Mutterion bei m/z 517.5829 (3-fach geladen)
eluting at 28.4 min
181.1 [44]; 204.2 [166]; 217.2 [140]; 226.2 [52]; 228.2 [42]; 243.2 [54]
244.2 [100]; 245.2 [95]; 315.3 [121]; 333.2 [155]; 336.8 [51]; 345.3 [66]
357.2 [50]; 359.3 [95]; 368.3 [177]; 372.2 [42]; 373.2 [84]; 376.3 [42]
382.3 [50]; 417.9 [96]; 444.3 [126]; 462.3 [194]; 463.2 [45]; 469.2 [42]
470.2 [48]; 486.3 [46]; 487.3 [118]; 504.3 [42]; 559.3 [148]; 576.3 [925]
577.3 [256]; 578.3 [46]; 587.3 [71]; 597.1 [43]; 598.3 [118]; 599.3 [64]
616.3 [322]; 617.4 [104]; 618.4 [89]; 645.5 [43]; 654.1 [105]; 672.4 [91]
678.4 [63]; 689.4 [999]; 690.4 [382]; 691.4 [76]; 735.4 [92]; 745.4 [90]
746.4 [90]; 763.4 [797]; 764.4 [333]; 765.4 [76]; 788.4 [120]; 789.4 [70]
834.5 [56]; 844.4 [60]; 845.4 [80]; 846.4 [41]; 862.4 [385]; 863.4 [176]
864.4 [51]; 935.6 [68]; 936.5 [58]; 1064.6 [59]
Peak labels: y2 at 204.2, y3 at 333.2, y4 at 462.3, y5 at 576.3, y6 at 689.4, y6^2 at 345.3, y7 at 788.4, y8 at 935.6, y9 at 1064.6, y10^2 at 597.1, y11^2 at 654.1, b3 at 359.3, b4 at 487.3, b4^2 at 244.2, b5 at 616.3, b6 at 763.4, b6^2 at 382.3, b7 at 862.4, y3-18 at 315.3, y4-18 at 444.3, y5-17 at 559.3, y6-17 at 672.4, b4-18 at 469.2, b4-17 at 470.2, b5-18 at 598.3, b6-18 at 745.4, b6-17 at 746.4, b6-18^2 at 373.2, b7-18 at 844.4, b7-17 at 845.4, a2 at 217.2, y4 M+1 at 463.2, y5 M+1 at 577.3, b5 M+1 at 617.4, y6 M+1 at 690.4, b6 M+1 at 764.4, y7 M+1 at 789.4, b7-17 M+1 at 846.4, b7 M+1 at 863.4
Suggested sequence: DENKEFVLNEEGK (prob. 99%)
Calculated mass: 1549.7260 Da
Share of listed intensity explained: 82%
Bonds covered: 10 of 12
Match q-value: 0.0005
Neutral mass: 1549.727 Da
Stretches of unproven order: D1-E2, G12-K13

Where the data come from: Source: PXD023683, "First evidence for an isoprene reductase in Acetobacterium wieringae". Sample conditions: organism: enrichment culture (Acetobacterium wieringae and Comamonas sp.); material: cells; medium: H2/bicarbonate minimal medium; treatment: isoprene; time: 10 days. The digest was prepared with trypsin. Fragmentation by HCD; spectra measured on Orbitrap Fusion Lumos. Fragments were measured at unit resolution, so match them within 0.5 m/z.